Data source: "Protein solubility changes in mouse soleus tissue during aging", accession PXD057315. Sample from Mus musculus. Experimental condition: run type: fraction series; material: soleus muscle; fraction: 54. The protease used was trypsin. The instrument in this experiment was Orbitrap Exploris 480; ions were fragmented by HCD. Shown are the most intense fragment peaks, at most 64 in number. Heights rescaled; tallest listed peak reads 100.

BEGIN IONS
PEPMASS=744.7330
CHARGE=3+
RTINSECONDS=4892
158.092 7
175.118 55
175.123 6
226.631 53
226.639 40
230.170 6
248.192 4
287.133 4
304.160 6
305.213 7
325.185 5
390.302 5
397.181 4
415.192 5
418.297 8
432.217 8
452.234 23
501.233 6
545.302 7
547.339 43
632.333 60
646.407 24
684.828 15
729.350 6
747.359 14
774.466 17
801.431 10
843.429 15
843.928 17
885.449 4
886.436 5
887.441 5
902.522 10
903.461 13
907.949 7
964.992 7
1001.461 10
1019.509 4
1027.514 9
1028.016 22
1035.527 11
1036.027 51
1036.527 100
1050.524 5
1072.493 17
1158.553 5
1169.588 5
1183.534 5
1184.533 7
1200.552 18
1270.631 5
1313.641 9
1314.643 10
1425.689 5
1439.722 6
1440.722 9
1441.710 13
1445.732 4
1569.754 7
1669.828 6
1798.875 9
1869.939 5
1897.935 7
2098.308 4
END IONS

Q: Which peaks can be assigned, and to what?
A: 175.118 is y1, 304.160 is y2, 432.217 is y3, 545.302 is y4, 632.333 is y5, 747.359 is y6, 903.461 is y7, 452.234 is y7++, 843.429 is y14++, 907.949 is y15++, 418.297 is b1, 547.339 is b2, 646.407 is b3, 774.466 is b4, 902.522 is b5, 158.092 is y1-NH3, 287.133 is y2-NH3, 415.192 is y3-NH3, 729.350 is y6-H2O, 885.449 is y7-H2O, 886.436 is y7-NH3, 1001.461 is y8-NH3, 501.233 is y8-NH3++, 1072.493 is y9-NH3, 1200.552 is y10-NH3, 1313.641 is y11-NH3, 1440.722 is y12-H2O, 1569.754 is y13-NH3, 390.302 is a1, 305.213 is intact tag, 843.928 is y14++ 13C, 887.441 is y7-NH3 13C, 1314.643 is y11-NH3 13C

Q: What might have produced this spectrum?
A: (tmtpro)-LEVQQLQADRDSLQER (prob. 99%)

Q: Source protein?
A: Nestin (Nes, Q6P5H2), residues 224 to 239.